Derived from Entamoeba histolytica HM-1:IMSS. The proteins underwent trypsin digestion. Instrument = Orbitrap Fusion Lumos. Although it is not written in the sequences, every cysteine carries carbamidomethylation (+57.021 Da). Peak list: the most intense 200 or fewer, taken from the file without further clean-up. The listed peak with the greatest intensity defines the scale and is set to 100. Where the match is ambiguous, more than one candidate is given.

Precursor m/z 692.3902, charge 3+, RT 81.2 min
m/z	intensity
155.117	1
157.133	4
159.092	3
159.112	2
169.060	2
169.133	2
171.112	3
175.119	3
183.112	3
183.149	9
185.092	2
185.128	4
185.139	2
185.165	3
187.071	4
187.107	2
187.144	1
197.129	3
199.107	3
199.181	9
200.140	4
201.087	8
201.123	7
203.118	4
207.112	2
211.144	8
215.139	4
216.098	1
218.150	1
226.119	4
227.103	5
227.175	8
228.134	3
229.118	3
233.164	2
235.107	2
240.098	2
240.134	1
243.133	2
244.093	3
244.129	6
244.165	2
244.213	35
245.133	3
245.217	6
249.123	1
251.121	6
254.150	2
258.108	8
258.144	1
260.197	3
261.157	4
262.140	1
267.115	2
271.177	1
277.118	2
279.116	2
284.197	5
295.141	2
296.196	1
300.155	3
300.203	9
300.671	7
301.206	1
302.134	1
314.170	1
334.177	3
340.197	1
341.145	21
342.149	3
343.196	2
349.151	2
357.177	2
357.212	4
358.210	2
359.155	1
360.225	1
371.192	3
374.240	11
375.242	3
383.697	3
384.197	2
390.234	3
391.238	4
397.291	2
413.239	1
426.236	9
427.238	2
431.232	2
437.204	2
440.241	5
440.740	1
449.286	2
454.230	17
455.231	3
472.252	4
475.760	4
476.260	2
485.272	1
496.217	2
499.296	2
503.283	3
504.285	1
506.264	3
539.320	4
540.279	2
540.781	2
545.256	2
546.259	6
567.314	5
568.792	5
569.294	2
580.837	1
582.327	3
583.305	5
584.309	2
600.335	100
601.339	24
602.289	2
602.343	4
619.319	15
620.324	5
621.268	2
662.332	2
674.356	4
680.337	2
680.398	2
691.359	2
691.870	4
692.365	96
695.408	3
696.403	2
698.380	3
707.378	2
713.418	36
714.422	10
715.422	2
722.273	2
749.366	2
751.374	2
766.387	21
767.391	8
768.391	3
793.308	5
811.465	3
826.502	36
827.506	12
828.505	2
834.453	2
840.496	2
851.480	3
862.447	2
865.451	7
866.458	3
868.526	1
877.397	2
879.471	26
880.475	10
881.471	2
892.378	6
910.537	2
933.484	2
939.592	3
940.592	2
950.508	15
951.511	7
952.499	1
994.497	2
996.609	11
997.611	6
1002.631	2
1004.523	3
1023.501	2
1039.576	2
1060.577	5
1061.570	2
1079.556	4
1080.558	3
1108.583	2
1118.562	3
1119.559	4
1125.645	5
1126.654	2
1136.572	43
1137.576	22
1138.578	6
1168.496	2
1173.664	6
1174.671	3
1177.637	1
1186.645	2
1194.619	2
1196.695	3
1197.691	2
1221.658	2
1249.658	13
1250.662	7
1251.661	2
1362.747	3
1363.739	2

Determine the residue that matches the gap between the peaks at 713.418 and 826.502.
Gap: 113.084 | Match: leucine or isoleucine (L/I) | Residue mass: 113.084

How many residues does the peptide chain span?
19 residues long.

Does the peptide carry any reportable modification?
No modifications to list.

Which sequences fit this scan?
KAASNFFLAEGILLPENIK, 99%

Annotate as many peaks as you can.
y2+ = 260.197 | y3+ = 374.240 | y4+ = 503.283 | y5+ = 600.335 | y5++ = 300.671 | y6+ = 713.418 | y6++ = 357.212 | y7+ = 826.502 | y8+ = 939.592 | y9+ = 996.609 | y10+ = 1125.645 | y11+ = 1196.695 | b2+ = 200.140 | b3+ = 271.177 | b4+ = 358.210 | b5+ = 472.252 | b6+ = 619.319 | b7+ = 766.387 | b7++ = 383.697 | b8+ = 879.471 | b8++ = 440.241 | b9+ = 950.508 | b9++ = 475.760 | b10+ = 1079.556 | b10++ = 540.279 | b11+ = 1136.572 | b11++ = 568.792 | b12+ = 1249.658 | b13+ = 1362.747 | y4-H2O+ = 485.272 | y5-H2O+ = 582.327 | y5-NH3+ = 583.305 | y6-H2O+ = 695.408 | b2-NH3+ = 183.112 | b3-NH3+ = 254.150 | b4-H2O+ = 340.197 | b6-NH3+ = 602.289 | b7-NH3+ = 749.366 | b8-NH3+ = 862.447 | b8-H2O++ = 431.232 | b9-NH3+ = 933.484 | b11-H2O+ = 1118.562 | b11-NH3+ = 1119.559 | a8+ = 851.480 | a11+ = 1108.583 | a12+ = 1221.658 | int(LA-CO) = 157.133 | int(EG-H2O) = 169.060 | int(GI) = 171.112 | int(LP-CO) = 183.149 | int(LA) = 185.128 | int(EG) = 187.071 | int(PE-CO) = 199.107 | int(IL-CO) = 199.181 | int(AE) = 201.087 | int(LP) = 211.144 | int(EN-CO) = 216.098 | int(PE) = 227.103 | int(IL) = 227.175 | int(NI) = 228.134 | int(AEG-H2O) = 240.098 | int(EN) = 244.093 | int(AEG) = 258.108 | int(GIL) = 284.197 | int(FF) = 295.141 | int(EGI) = 300.155 | int(LAE) = 314.170 | int(PEN) = 341.145 | int(SNF) = 349.151 | int(ENI) = 357.177 | int(LAEG) = 371.192 | int(EGIL) = 413.239 | int(LPEN) = 454.230 | int(SNFF) = 496.217 | int(PEN) isotope = 342.149 | y3+ isotope = 375.242 | b7++ isotope = 384.197 | b8++ isotope = 440.740 | int(LPEN) isotope = 455.231 | b9++ isotope = 476.260 | y4+ isotope = 504.285 | b10++ isotope = 540.781 | b11++ isotope = 569.294 | y5-NH3+ isotope = 584.309 | y5+ isotope = 601.339 | y5+ 2nd isotope = 602.343 | b6+ isotope = 620.324 | y6+ isotope = 714.422 | y6+ 2nd isotope = 715.422 | b7+ isotope = 767.391 | b7+ 2nd isotope = 768.391 | y7+ isotope = 827.506 | y7+ 2nd isotope = 828.505 | b8+ isotope = 880.475 | b8+ 2nd isotope = 881.471 | y8+ isotope = 940.592 | b9+ isotope = 951.511 | y9+ isotope = 997.611 | b10+ isotope = 1080.558 | y10+ isotope = 1126.654 | b11+ isotope = 1137.576 | b11+ 2nd isotope = 1138.578 | y11+ isotope = 1197.691 | b12+ isotope = 1250.662 | b12+ 2nd isotope = 1251.661 | b13+ isotope = 1363.739
Probably mixed in: HEQPDDAVFEVIDVVTHK (3+, m/z 693.34): y6+ = 698.380 | b6+ = 722.273 | b7+ = 793.308 | y7+ = 811.465 | b8+ = 892.378 | y8+ = 910.537 | y9+ = 1039.576 | b10+ = 1168.496 | y10+ = 1186.645